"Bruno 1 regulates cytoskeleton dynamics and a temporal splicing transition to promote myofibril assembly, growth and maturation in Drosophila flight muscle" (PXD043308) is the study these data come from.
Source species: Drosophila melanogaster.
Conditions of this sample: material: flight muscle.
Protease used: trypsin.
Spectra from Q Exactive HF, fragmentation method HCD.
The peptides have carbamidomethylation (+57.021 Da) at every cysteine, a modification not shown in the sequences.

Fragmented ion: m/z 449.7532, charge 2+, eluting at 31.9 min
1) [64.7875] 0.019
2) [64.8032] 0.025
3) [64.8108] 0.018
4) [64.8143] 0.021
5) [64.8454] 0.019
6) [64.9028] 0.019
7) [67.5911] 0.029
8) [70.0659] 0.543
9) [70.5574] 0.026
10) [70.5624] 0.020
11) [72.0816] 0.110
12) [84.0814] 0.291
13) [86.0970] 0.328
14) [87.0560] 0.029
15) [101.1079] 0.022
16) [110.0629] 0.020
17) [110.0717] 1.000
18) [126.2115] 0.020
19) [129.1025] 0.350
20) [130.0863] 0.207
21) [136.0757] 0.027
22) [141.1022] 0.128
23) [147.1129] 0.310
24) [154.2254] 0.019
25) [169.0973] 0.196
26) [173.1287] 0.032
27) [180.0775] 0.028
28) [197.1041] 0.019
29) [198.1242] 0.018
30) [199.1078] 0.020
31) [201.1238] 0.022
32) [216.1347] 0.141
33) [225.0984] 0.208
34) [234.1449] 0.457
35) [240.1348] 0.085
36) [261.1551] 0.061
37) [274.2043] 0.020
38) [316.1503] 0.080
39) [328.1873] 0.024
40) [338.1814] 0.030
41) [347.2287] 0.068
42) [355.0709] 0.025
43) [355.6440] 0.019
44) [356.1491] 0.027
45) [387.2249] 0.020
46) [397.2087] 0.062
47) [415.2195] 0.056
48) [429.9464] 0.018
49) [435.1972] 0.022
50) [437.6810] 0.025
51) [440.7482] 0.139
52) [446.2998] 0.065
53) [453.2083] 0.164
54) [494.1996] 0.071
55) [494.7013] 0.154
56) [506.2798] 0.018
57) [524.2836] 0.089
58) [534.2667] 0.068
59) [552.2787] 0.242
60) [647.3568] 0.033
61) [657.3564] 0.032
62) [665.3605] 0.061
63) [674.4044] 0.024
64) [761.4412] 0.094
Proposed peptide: HSIDVISK, confident, 99%
Mods: none; Elemental formula: C39H67N11O13; Calculated mass: 897.4920 Da; Precursor error: -0.1 ppm; Intensity explained: 72%; Bond coverage: 7 of 7; Protein: Apolipophorins (apolpp, Q9V496); Organism: Drosophila melanogaster; Residues whose order the peaks leave open: none
Fragment ions: 72.08 = V immonium; 84.08 = K-NH3 immonium; 86.10 = L/I immonium; 101.11 = K immonium; 110.07 = H immonium; 129.10 = y1-H2O; 130.09 = y1-NH3; 147.11 = y1; 173.13 = internal-SI-CO; 197.10 = a2; 201.12 = internal-SI; 216.13 = y2-H2O; 225.10 = b2; 234.14 = y2; 316.15 = internal-SID; 328.19 = internal-IDV; 338.18 = b3; 347.23 = y3; 415.22 = internal-SIDV; 435.20 = b4-H2O; 440.75 = precursor-H2O²⁺; 446.30 = y4; 453.21 = b4; 524.28 = a5; 534.27 = b5-H2O; 552.28 = b5; 647.36 = b6-H2O; 665.36 = b6; 674.40 = y6; 761.44 = y7